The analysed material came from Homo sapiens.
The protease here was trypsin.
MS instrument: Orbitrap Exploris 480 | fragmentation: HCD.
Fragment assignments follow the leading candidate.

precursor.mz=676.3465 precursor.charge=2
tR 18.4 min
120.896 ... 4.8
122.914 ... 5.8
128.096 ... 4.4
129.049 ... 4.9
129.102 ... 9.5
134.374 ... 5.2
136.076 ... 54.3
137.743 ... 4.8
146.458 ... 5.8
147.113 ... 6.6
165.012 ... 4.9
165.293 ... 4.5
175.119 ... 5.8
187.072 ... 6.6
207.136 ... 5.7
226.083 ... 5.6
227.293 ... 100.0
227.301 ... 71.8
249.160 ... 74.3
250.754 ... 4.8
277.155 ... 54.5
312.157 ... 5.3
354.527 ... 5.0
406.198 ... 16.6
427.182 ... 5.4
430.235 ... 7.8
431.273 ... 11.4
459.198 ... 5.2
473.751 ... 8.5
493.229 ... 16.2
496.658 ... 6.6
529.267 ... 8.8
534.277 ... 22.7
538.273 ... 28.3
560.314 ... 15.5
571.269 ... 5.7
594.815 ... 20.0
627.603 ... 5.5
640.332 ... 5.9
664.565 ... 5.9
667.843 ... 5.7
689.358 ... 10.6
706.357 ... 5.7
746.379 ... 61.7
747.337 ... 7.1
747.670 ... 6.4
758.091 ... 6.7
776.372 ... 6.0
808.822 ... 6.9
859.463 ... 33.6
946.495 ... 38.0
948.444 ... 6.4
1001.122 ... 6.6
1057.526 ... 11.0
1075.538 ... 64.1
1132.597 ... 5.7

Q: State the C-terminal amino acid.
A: K, that is, lysine.

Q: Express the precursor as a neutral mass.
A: The value is 1350.678 Da, the product of (m/z − 1.00728) and 2.

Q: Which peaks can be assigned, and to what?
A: y1-H2O at 129.10 | imm. Y at 136.08 | y1 at 147.11 | GE internal at 187.07 | a2 at 249.16 | b2 at 277.16 | b3 at 406.20 | y7++ at 430.24 | y3 at 431.27 | y8++ at 473.75 | b4 at 493.23 | y9-H2O++ at 529.27 | y9++ at 538.27 | y4 at 560.31 | y10++ at 594.82 | y5 at 689.36 | y6 at 746.38 | y7 at 859.46 | y8 at 946.50 | y9-H2O at 1057.53 | y9 at 1075.54

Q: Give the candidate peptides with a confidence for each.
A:
  YLESLGEEQRK [0.99]

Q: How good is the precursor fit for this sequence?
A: We calculate m/z 676.3462, so the error is +0.4 ppm.

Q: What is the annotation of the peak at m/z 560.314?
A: Peak m/z 560.314 -> y4: the last 4 residues (EQRK), charge 1+.

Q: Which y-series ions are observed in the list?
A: y1, y3, y4, y5, y6, y7, y8, y9 and y10.

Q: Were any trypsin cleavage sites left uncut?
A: Missed sites: 1, after R10.